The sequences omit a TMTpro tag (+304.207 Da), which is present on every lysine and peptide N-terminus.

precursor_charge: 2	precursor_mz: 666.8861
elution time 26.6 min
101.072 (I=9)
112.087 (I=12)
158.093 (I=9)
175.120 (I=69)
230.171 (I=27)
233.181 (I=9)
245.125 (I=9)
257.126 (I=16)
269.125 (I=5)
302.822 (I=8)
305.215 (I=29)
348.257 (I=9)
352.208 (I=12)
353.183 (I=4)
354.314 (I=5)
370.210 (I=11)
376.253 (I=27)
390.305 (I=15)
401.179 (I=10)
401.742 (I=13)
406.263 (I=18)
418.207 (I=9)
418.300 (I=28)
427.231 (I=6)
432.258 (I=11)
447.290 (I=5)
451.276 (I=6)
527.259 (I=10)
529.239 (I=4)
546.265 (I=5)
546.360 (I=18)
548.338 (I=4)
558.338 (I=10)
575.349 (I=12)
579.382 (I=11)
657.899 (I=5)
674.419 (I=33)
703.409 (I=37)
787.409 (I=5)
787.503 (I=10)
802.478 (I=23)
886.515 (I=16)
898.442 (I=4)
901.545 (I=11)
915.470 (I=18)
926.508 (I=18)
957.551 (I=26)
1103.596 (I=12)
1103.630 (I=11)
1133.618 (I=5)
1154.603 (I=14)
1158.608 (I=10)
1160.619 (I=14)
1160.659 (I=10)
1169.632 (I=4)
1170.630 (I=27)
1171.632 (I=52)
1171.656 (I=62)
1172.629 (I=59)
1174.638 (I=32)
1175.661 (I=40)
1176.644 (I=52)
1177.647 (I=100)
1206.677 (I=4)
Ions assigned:
  101.07 immonium Q
  112.09 immonium R-NH3
  158.09 y1-NH3
  175.12 y1
  305.22 cleaved tag
  370.21 internal-QQL
  390.31 a1
  401.18 y3-NH3
  418.21 y3
  418.30 b1
  529.24 y4-NH3
  546.27 y4
  546.36 b2
  674.42 b3
  787.41 y6
  787.50 b4
  898.44 y7-NH3
  915.47 y7
Possible peptides:
1. IQQLQNER (99%)
Modifications: only the fixed ones; Theoretical neutral mass: 1331.7482 Da; Precursor error: +7.1 ppm; Neutral mass: 1331.758 Da; Residues the ladder does not order: N6-E7
Likely interfering peptide: AAGAQVVAVSR, 2+, precursor 666.90. Ions: y4 432.26, b2 447.29, b4 575.35, b5 703.41, b6 802.48, y9 886.52, b7 901.55, y10 957.55

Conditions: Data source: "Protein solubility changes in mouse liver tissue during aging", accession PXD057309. The sample was obtained from Mus musculus. Experimental condition: run type: fraction series; material: liver; fraction: 31. The sample was digested using trypsin. The spectra come from Orbitrap Exploris 480, and fragmentation was by HCD.